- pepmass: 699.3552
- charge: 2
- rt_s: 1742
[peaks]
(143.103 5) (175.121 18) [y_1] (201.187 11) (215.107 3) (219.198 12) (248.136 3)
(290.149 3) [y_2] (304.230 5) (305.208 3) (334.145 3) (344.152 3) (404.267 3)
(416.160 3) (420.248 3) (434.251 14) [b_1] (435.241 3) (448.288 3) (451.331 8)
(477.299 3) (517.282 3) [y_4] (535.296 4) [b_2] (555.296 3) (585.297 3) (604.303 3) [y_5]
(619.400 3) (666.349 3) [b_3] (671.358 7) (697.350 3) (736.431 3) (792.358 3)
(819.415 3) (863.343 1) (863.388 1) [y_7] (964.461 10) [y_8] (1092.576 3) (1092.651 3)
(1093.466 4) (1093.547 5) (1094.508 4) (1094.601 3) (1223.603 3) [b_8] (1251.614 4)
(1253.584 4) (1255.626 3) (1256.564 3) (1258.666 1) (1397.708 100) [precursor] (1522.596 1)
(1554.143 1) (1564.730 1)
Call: [iTRAQ8plex]-ETMQSLNDR
Chance of being right: 99%
Competing matches: nothing close
Modified residues: an iTRAQ 8-plex tag on the N-terminus | Elemental formula: C49[13C]7H96N17[15N]O21S | Theoretical neutral mass: 1396.6923 Da | Precursor error: +2.5 ppm | Intensity explained: 53% | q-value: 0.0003 | Order not shown by the fragments: L6-N7

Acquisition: Sampled organism(s): Homo sapiens. Conditions of this sample: strain: Calu-3; material: cells. Digestion: trypsin. The instrument in this experiment was TripleTOF 5600.